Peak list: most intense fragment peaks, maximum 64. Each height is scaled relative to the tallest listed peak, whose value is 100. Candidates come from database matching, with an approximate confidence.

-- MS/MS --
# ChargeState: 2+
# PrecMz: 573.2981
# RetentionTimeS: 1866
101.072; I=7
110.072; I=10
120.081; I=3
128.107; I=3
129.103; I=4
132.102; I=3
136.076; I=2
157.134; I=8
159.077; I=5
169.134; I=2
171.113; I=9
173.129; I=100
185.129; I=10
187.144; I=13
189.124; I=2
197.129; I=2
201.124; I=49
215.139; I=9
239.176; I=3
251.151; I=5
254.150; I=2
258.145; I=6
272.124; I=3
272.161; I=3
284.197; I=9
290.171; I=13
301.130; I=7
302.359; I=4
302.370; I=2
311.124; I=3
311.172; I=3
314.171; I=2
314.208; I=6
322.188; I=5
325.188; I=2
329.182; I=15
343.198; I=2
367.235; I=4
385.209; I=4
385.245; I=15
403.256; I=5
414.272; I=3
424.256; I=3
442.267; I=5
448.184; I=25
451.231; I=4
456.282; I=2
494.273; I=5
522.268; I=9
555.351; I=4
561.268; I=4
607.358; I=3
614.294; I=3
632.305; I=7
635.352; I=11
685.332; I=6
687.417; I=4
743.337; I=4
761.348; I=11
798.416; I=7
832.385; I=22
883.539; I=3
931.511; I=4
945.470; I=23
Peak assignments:
ion	m/z
y2+	311.12
y3+	448.18
y4+	561.27
y5+	632.31
y6+	761.35
y7+	832.39
y8+	945.47
b2+	201.12
b3+	314.21
b4+	385.25
y5-H2O+	614.29
y6-H2O+	743.34
b4-H2O+	367.24
a2+	173.13
int. IA-CO	157.13
int. IA	185.13
int. LH	251.15
int. AEA	272.12
int. VIA	284.20
int. HY	301.13
int. IAE	314.17
int. ALH	322.19
int. IAEA	385.21
int. EALH	451.23
imm H	110.07
imm Y	136.08
Hits: {"TVIAEALHYE": "near certain, 99%"}
Modifications: none; Theoretical neutral mass: 1144.5764 Da; Precursor error: +4.5 ppm; Backbone bonds with an ion: 7 of 9; Stretches of unproven order: T1-V2, Y9-E10

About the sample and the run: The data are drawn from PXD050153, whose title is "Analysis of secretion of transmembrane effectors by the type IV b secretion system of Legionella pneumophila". The sample is from Legionella pneumophila. The proteins had been digested by trypsin. Data were collected with HCD fragmentation on Q Exactive.